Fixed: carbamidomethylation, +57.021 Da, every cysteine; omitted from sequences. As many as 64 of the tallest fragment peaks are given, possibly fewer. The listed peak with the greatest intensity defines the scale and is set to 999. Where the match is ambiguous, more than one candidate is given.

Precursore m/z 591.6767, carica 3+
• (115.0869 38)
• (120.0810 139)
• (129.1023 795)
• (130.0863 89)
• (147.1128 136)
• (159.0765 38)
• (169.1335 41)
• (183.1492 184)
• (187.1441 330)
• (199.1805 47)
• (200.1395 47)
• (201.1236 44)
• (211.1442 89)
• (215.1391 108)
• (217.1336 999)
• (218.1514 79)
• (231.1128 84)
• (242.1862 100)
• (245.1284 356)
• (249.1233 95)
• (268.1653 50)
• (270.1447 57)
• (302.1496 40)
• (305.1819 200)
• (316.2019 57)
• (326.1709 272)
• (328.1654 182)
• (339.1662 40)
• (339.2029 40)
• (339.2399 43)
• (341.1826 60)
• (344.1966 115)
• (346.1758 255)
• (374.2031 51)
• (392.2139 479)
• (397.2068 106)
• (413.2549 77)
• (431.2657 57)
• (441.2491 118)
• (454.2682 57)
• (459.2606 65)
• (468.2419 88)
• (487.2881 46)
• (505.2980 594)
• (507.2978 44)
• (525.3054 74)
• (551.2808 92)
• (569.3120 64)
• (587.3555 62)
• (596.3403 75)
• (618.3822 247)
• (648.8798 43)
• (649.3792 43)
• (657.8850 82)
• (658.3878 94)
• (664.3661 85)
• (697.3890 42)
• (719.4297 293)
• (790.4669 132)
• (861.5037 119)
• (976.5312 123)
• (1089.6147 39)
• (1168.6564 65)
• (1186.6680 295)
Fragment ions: 147.1128 is y1 +K, 218.1514 is y2 +A, 305.1819 is y3 +S, 392.2139 is y4 +S, 505.2980 is y5 +I, 618.3822 is y6 +I, 719.4297 is y7 +T, 790.4669 is y8 +A, 861.5037 is y9 +A, 976.5312 is y10 +D, 1089.6147 is y11 +L, 1186.6680 is y12 +P, 657.8850 is y13²⁺ +K, 245.1284 is b2 +PF, 346.1758 is b3 +T, 459.2606 is b4 +I, 587.3555 is b5 +K, 129.1023 is y1-H2O, 130.0863 is y1-NH3, 200.1395 is y2-H2O, 201.1236 is y2-NH3, 374.2031 is y4-H2O, 487.2881 is y5-H2O, 1168.6564 is y12-H2O, 648.8798 is y13-H2O²⁺, 328.1654 is b3-H2O, 441.2491 is b4-H2O, 217.1336 is a2, 431.2657 is a4, 159.0765 is int. SA, 183.1492 is int. PL-CO, 187.1441 is int. TI-CO, 211.1442 is int. PL, 215.1391 is int. TI, 231.1128 is int. FT-H2O, 242.1862 is int. IK, 249.1233 is int. FT, 326.1709 is int. PLD, 339.2399 is int. IKP, 397.2068 is int. PLDA, 454.2682 is int. KPLD, 468.2419 is int. PLDAA, 120.0810 is immonium F, 649.3792 is y13-H2O²⁺ iso1, 658.3878 is y13²⁺ iso1
Assignment: PFTIKPLDAATIISSAK
Assignment confidence: 99%
Formula: C82H137N19O24
Precursor error: -0.1 ppm
Cleavages seen: 15 of 16
Precursor neutral mass: 1772.008 Da

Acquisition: Sampled organism(s): Homo sapiens. Fragmentation technique: HCD.